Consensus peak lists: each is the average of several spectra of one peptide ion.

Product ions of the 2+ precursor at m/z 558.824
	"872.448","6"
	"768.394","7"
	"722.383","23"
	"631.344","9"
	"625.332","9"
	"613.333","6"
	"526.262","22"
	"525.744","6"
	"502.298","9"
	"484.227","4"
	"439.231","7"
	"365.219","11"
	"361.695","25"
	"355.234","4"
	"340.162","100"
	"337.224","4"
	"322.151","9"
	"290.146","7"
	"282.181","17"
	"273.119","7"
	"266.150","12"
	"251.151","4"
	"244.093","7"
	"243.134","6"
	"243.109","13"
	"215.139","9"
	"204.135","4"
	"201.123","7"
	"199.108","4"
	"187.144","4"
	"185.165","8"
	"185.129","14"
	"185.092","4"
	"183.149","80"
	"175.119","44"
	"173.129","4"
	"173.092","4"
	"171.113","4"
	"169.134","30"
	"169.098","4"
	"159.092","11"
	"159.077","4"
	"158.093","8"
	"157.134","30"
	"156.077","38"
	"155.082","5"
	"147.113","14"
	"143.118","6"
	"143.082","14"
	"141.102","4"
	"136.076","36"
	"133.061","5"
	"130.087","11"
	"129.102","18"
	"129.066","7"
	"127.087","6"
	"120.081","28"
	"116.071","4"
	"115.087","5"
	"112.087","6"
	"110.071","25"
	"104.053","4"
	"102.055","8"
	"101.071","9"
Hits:
#1 ALPLPVSVPSH, confident, 99%
Calculated monoisotopic mass: 1115.6339 Da
Intensity explained: 38%
Organism: Escherichia coli
Order not shown by the fragments: A1-L2
Fragment assignments:
110.07 → H immonium
156.08 → y1
157.13 → a2
185.13 → b2
243.11 → y2
282.18 → b3
322.15 → y3-18
340.16 → y3
361.70 → y7^2+
439.23 → y4
526.26 → y5
625.33 → y6
722.38 → y7

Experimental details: The specimen is from Escherichia coli. Fragmented by HCD.